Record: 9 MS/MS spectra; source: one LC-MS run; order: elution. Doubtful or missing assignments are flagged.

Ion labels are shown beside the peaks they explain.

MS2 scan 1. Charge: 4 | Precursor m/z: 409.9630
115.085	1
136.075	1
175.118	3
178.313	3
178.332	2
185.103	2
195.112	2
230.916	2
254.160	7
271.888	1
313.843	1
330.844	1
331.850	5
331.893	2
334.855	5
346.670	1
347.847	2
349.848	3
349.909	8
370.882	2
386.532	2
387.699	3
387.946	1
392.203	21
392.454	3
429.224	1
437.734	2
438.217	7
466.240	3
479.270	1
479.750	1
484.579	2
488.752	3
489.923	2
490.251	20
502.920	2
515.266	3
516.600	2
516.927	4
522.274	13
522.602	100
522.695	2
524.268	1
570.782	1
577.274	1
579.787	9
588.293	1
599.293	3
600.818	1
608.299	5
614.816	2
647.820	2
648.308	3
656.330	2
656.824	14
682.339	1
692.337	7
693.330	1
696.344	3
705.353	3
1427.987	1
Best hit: no reliable match

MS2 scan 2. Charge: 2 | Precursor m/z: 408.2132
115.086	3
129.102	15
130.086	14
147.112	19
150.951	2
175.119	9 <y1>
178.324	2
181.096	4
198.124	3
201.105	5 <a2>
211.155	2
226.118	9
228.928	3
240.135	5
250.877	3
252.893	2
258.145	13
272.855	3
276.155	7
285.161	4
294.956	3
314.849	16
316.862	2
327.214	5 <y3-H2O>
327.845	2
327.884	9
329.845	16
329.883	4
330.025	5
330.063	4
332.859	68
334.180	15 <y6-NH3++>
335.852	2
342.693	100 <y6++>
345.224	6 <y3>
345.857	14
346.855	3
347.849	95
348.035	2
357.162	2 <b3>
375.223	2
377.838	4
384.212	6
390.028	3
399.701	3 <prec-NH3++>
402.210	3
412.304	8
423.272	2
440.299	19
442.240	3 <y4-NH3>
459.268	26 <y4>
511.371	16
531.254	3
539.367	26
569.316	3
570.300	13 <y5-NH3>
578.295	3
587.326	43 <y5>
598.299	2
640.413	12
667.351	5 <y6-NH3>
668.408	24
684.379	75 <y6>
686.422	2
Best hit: MPQNGIR
Confidence: 90%
Could also be: nothing close
Bonds covered: 5 of 6 | Order not shown by the fragments: G5-I6

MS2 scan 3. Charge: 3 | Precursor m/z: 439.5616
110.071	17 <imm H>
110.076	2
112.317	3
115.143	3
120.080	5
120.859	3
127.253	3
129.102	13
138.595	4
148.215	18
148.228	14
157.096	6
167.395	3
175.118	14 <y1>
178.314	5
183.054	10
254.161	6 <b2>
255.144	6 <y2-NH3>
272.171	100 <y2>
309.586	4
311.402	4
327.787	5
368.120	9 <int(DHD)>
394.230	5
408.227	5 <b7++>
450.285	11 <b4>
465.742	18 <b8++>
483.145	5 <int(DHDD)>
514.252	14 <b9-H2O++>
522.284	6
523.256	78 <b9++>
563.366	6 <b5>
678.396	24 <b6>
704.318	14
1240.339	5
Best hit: RPPVLDHDDPR
Confidence: 99%
Could also be: nothing close
Bonds covered: 8 of 10 | Taxon: Rhodotorula toruloides | Order not shown by the fragments: R1-P2, P3-V4

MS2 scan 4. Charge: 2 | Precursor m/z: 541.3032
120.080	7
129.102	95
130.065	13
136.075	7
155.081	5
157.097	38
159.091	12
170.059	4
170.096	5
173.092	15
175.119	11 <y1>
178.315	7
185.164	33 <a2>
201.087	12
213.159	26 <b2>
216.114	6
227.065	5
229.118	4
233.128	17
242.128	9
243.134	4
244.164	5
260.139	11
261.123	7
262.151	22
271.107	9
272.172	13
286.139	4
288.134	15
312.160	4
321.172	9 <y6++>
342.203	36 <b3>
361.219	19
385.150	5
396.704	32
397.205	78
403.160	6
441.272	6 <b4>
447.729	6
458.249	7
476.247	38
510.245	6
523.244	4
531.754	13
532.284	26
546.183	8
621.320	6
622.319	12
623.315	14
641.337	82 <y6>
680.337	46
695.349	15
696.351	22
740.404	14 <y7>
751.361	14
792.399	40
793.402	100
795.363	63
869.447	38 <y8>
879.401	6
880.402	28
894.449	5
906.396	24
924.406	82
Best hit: VIEVPSPGQR
Confidence: 60%
Could also be: something else, 40%

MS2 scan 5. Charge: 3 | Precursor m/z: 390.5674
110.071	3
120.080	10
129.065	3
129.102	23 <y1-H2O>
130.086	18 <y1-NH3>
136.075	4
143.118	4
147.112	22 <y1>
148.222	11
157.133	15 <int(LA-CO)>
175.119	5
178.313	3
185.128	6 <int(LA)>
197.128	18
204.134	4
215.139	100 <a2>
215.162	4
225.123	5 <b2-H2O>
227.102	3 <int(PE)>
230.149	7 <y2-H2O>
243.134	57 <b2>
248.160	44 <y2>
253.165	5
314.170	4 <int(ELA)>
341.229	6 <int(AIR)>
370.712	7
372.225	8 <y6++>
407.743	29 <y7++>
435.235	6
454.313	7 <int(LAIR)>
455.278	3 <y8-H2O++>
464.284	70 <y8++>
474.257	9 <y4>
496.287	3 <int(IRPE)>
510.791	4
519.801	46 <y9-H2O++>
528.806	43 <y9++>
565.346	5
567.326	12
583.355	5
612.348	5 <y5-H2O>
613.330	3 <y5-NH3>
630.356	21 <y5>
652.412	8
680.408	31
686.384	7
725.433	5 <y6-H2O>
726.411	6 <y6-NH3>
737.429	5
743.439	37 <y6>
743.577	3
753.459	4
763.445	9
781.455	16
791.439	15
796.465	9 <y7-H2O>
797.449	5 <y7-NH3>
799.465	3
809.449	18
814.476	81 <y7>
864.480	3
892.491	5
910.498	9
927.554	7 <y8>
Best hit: IELAIRPETK
Confidence: 99%
Could also be: nothing close
Bonds covered: 8 of 9 | Order not shown by the fragments: P7-E8

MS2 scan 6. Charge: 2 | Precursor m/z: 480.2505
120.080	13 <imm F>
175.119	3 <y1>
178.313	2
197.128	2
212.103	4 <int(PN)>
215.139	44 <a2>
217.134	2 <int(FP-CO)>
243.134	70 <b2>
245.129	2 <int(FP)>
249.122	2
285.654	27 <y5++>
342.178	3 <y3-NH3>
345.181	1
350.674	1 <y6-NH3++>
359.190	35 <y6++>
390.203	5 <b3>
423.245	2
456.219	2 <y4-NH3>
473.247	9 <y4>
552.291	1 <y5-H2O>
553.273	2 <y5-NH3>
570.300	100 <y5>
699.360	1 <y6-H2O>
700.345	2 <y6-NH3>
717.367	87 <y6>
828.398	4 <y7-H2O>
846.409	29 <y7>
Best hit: IEFPNPSR
Confidence: 95%
Could also be: nothing close
Bonds covered: 5 of 7 | Order not shown by the fragments: N5-S7

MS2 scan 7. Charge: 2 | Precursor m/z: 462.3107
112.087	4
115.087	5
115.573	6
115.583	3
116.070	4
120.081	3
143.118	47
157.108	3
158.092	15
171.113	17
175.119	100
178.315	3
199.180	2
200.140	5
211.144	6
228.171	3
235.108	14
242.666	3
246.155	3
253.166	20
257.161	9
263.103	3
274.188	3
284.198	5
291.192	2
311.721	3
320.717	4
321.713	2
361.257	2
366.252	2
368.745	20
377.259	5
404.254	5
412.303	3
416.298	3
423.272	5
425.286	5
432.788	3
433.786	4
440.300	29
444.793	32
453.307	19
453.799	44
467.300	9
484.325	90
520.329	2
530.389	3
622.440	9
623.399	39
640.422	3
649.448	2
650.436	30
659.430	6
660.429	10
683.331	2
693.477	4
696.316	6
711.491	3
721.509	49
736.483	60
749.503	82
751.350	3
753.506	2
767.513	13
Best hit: not identified

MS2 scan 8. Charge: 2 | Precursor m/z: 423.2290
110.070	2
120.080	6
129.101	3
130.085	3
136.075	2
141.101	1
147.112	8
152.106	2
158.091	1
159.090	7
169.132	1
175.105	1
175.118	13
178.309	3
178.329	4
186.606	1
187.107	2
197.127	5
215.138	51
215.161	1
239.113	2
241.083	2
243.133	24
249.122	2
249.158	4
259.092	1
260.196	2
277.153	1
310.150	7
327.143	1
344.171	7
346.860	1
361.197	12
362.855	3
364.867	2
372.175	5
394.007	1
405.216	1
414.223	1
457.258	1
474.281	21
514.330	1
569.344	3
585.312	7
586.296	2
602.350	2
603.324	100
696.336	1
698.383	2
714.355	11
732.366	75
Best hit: no confident match

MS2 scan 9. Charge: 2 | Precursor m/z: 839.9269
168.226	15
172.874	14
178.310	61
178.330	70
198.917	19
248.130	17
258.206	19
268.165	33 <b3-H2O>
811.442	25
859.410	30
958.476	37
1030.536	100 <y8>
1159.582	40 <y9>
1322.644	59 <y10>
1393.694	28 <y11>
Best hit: ATLAYEPYFYLATR
Confidence: 45%
Could also be: ATLAYEPYFYIATR, 45%

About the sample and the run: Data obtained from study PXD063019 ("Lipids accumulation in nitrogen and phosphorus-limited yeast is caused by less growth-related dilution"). The study covers Yarrowia lipolytica and Rhodotorula toruloides. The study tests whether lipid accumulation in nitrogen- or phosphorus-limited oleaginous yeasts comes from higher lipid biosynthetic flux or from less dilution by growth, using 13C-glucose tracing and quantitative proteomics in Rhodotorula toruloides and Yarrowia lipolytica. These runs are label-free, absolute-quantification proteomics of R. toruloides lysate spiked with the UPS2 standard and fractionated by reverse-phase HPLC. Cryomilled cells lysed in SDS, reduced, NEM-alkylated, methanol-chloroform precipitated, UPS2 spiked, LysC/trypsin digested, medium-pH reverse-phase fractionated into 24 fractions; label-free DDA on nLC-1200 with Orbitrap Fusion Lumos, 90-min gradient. Digestion protease: trypsin. Fragmented using HCD.